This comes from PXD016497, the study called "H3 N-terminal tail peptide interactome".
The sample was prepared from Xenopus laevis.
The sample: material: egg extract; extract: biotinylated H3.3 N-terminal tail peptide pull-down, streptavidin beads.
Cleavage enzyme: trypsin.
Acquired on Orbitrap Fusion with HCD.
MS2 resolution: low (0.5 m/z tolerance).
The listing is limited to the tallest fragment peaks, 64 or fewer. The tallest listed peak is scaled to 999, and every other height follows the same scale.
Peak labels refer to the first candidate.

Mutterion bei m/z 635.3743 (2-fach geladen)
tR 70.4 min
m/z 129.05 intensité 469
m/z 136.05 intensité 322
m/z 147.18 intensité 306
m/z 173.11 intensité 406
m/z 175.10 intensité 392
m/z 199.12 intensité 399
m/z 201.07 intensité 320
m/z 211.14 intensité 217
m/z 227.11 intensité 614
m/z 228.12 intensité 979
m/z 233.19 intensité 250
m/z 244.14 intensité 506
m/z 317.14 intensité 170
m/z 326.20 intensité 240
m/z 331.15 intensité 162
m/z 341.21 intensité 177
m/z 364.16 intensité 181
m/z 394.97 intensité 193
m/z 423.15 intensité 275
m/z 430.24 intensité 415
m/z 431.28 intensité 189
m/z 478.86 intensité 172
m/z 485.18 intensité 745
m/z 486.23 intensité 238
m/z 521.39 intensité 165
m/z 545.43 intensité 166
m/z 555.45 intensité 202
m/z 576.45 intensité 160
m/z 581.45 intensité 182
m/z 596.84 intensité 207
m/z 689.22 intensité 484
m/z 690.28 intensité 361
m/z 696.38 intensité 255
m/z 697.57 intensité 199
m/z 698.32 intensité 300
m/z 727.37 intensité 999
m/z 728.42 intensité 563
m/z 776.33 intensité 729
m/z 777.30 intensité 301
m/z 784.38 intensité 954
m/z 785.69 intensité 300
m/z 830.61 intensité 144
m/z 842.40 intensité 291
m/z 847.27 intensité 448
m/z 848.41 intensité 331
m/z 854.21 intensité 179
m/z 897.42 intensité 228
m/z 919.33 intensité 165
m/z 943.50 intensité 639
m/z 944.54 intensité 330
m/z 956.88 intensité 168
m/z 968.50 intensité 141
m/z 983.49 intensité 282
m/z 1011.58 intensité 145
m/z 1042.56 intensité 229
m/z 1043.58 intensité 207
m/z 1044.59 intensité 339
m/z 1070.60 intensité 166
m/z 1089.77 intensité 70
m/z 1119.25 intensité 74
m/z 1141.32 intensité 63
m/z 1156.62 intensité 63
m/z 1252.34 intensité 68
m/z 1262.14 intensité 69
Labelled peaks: 147.18 [y1 +K], 317.14 [y3 +GL], 430.24 [y4 +L], 364.16 [y7^2 +PSL], 842.40 [y8 +D], 943.50 [y9 +T], 1042.56 [y10 +V], 1156.62 [y11 +N], 228.12 [b2 +LN], 129.05 [y1-18], 211.14 [b2-17], 727.37 [y7 or b7], 944.54 [y9 M+1]
Ranked matches:
* LNVTDPSLLGLK, 0.99
Modifications: none; Molecular formula: C57H100N14O18; Cleavages seen: 8 of 11; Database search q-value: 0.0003; Taxon: Xenopus laevis; Observed mass: 1268.734 Da